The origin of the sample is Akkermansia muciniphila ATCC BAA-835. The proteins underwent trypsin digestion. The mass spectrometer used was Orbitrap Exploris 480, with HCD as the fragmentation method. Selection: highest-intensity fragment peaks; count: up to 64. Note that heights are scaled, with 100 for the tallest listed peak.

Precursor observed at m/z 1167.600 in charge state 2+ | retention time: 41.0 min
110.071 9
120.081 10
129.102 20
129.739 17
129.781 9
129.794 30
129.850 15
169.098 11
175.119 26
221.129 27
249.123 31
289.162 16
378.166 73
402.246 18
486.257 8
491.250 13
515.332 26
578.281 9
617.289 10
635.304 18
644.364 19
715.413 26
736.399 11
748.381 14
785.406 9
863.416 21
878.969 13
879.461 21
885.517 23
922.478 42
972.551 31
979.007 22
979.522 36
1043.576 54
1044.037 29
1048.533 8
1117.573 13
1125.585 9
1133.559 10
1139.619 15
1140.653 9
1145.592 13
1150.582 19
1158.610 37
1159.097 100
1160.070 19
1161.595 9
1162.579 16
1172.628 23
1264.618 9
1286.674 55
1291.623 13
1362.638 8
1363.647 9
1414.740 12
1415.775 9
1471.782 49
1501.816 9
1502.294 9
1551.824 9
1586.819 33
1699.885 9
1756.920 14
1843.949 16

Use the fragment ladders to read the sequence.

In neutral form, the 2+ precursor at m/z 1167.600 has a mass of 2333.185 Da.

y ions in order from the C-terminus, measured from water plus a proton (19.018):
y1 175.119: +156.101 = R
y2 289.162: +114.043 = N
y3 402.246: +113.084 = L/I
y4 515.332: +113.086 = L/I
y5 644.364: +129.032 = E
y6 715.413: +71.049 = A
y8 885.517: +170.104 = possibly A + V, or G + L/I (order not shown)
y9 972.551: +87.034 = S
y10 1043.576: +71.025 = A
y11 1172.628: +129.052 = E
y12 1286.674: +114.046 = N
y14 1471.782: +185.108 = possibly G + K (order not shown)
y15 1586.819: +115.037 = D
y16 1699.885: +113.066 = L/I
y17 1756.920: +57.035 = G
y18 1843.949: +87.029 = S
Taking the last y ion from MH+ leaves 490.24 = a gap, left open

b series, N-terminal end first, starting from the mass of a proton (1.007):
b2 249.123: +248.116 = possibly F + T (order not shown)
b3 378.166: +129.043 = E
b4 491.250: +113.084 = L/I
b5 578.281: +87.031 = S
b6 635.304: +57.023 = G
b7 748.381: +113.077 = L/I
b8 863.416: +115.035 = D
b10 1048.533: +185.117 = possibly G + K (order not shown)
b11 1162.579: +114.046 = N
b12 1291.623: +129.044 = E

What the steps support is <248.116>ELSGLD<185.117>NEAS<170.104>AELLNR; they leave the rest open. Leu and Ile weigh the same, so both are written L.

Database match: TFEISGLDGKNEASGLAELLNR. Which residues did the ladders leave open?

- TF: calculated 248.116, observed 248.116
- GK: calculated 185.116, observed 185.117
- GL: calculated 170.106, observed 170.104
The whole peptide comes to 2333.186 Da, against 2333.185 measured.

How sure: almost certain, 99%
Marked peaks:
| m/z | ion |
|---|---|
| 175.119 | y_1 |
| 289.162 | y_2 |
| 402.246 | y_3 |
| 515.332 | y_4 |
| 644.364 | y_5 |
| 715.413 | y_6 |
| 885.517 | y_8 |
| 972.551 | y_9 |
| 1043.576 | y_10 |
| 1172.628 | y_11 |
| 1286.674 | y_12 |
| 1414.740 | y_13 |
| 1471.782 | y_14 |
| 736.399 | y_14 2+ |
| 1586.819 | y_15 |
| 1699.885 | y_16 |
| 1756.920 | y_17 |
| 878.969 | y_17 2+ |
| 1843.949 | y_18 |
| 922.478 | y_18 2+ |
| 979.007 | y_19 2+ |
| 249.123 | b_2 |
| 378.166 | b_3 |
| 491.250 | b_4 |
| 578.281 | b_5 |
| 635.304 | b_6 |
| 748.381 | b_7 |
| 863.416 | b_8 |
| 1048.533 | b_10 |
| 1162.579 | b_11 |
| 1291.623 | b_12 |
| 1362.638 | b_13 |
| 785.406 | y_15-NH3 2+ |
| 617.289 | b_6-H2O |
| 221.129 | a_2 |
| 1158.610 | precursor-H2O 2+ |
| 1159.097 | precursor-NH3 2+ |
| 120.081 | immonium F |
| 1363.647 | b_13 iso1 |